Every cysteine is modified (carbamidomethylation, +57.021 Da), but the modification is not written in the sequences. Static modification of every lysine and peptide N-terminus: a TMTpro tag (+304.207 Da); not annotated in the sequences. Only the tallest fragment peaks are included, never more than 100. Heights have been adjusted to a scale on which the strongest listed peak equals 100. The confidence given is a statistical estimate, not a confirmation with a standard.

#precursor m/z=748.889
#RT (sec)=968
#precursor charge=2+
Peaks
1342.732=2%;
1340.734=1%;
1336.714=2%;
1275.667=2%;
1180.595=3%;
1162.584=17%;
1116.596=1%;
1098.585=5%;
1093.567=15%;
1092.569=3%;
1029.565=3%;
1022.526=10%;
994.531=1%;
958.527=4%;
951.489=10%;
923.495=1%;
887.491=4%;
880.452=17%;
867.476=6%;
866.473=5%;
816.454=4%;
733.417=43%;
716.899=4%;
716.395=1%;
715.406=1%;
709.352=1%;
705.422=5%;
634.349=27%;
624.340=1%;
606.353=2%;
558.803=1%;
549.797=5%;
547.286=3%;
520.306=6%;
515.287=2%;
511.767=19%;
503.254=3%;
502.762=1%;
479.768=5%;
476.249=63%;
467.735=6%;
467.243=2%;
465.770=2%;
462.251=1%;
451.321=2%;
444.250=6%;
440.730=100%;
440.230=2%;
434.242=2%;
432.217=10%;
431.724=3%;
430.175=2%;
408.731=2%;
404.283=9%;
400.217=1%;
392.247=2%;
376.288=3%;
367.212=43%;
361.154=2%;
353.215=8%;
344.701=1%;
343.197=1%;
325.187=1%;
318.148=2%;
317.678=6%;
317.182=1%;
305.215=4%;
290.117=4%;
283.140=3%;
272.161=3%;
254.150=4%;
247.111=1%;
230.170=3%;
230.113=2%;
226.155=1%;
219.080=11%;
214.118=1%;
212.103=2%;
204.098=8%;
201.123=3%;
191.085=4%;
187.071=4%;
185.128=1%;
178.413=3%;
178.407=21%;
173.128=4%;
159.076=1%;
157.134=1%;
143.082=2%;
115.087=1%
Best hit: SQNVM(ox)AAASIAN
Confidence: 0.99
PTMs: oxidation on M5; Formula: C55[13C]7H106N16[15N]2O22S; Calculated monoisotopic mass: 1495.7625 Da; Matched intensity: 35%; Protein's organism: Homo sapiens; Measured neutral mass: 1495.763 Da; Cleavage: one end was not made by the enzyme; Order taken from the database: A11-N12
Assigned peaks: y2-NH3 at 187.071; y2 at 204.098; internal AAS-H2O at 212.103; internal AAA at 214.118; internal AAS at 230.113; internal ASI-H2O at 254.150; internal ASI at 272.161; internal M(ox)AA at 290.117; cleaved tag at 305.215; y3 at 317.182; internal VM(ox)A at 318.148; internal AASI at 343.197; internal NVM(ox) at 361.154; b1 at 392.247; b2 at 520.306; a3 at 606.353; b3 at 634.349; a4 at 705.422; b4-H2O at 715.406; b4-NH3 at 716.395; b4 at 733.417; b5-CH4SO at 816.454; b5 at 880.452; b6-CH4SO at 887.491; a6 at 923.495; b6 at 951.489; b7-CH4SO at 958.527; a7 at 994.531; b7 at 1022.526; b8-CH4SO at 1029.565; b8 at 1093.567; b9-CH4SO at 1116.596; b9-H2O at 1162.584; b9 at 1180.595; b10-H2O at 1275.667

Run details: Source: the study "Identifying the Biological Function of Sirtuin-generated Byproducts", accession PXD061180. Sampled organism(s): Homo sapiens. Conditions of this sample: strain: HCT116; material: cell lysate; extract: soluble fraction after 48-58 °C heat gradient; multiplexed treatments: water control, O-acetyl-ADP-ribose, ADP-ribose, nicotinamide, NAD, AMP (1 mM each). Proteolysis was carried out with trypsin. The instrument was Orbitrap Fusion Lumos, and the fragmentation method was HCD.